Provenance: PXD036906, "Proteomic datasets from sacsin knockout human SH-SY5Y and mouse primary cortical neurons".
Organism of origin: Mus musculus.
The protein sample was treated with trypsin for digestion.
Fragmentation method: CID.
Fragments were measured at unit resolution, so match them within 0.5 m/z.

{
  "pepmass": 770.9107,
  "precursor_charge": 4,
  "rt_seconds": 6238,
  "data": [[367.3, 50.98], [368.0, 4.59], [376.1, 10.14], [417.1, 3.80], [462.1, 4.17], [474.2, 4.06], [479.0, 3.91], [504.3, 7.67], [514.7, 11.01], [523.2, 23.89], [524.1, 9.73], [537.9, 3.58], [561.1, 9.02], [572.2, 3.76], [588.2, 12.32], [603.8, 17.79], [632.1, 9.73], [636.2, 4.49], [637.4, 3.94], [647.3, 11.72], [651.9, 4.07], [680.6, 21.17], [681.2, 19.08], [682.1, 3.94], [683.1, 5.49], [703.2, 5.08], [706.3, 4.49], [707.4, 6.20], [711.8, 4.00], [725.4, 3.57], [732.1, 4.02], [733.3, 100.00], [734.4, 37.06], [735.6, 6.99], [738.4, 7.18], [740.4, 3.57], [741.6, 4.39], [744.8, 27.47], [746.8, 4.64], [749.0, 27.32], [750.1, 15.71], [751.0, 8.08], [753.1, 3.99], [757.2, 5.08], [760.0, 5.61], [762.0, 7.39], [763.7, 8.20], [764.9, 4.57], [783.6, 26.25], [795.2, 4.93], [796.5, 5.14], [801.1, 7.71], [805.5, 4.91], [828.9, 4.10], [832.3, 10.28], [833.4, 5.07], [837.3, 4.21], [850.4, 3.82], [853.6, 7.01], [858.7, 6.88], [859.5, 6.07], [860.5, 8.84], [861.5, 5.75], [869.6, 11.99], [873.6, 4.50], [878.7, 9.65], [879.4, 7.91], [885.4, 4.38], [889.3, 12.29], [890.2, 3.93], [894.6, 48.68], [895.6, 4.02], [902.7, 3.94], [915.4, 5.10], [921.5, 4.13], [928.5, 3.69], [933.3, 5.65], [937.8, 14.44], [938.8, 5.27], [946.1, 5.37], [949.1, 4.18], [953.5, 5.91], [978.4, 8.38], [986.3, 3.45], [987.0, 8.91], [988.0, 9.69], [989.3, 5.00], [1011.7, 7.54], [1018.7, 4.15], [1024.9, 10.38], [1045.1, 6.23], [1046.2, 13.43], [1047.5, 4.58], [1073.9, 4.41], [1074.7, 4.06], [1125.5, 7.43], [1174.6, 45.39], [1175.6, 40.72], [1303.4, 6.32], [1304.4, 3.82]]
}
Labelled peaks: y4++ = 367.3, y1 = 376.1, y2 = 523.2, y2 isotope = 524.1, b3 = 572.2, b8++ = 588.2, y8++ = 603.8, y3 = 636.2, y9++ = 647.3, b4 = 703.2, y4 = 733.3, y4 isotope = 734.4, y11++ = 746.8, b5 = 832.3, b5 isotope = 833.4, y14++ = 889.3, b14++ = 894.6, b6 = 933.3, b15++ = 937.8, y6-NH3 = 978.4, b19++ = 1174.6
Likeliest peptide: (tmt)-QTIMETLEQGPMQASPNYVPIFK(tmt), 0.99
Modifications: a TMT 6/10/11-plex tag on the N-terminus and a TMT 6/10/11-plex tag on K23; Formula: C133[13C]8H224N30[15N]2O40S2; Error: +0.3 ppm; Share of listed intensity explained: 43%; Bond coverage: 13 of 22; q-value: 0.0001; Taxon: Mus musculus; Precursor neutral mass: 3079.614 Da